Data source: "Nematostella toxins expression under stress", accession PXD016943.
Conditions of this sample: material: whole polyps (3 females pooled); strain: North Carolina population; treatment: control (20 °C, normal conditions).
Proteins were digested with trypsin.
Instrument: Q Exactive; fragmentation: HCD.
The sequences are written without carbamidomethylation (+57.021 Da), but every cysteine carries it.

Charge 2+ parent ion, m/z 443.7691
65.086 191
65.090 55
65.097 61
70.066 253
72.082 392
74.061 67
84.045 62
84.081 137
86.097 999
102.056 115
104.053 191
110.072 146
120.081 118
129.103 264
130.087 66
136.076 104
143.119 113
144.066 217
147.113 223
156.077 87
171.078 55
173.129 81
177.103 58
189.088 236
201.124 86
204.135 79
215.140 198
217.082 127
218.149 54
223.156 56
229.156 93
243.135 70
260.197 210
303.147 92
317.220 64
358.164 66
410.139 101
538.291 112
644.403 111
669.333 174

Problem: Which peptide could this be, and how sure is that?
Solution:
1. LEDLVVAK (confidence 98%)

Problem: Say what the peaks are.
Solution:
147.113: y1
218.149: y2
317.220: y3
644.403: y6
243.135: b2
358.164: b3
129.103: y1-H2O
130.087: y1-NH3
201.124: y2-NH3
215.140: a2
72.082: Imm-V
84.045: Imm-E-H2O
84.081: Imm-K-NH3
86.097: Imm-L/I
102.056: Imm-E

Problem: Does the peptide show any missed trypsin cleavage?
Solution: The peptide contains none.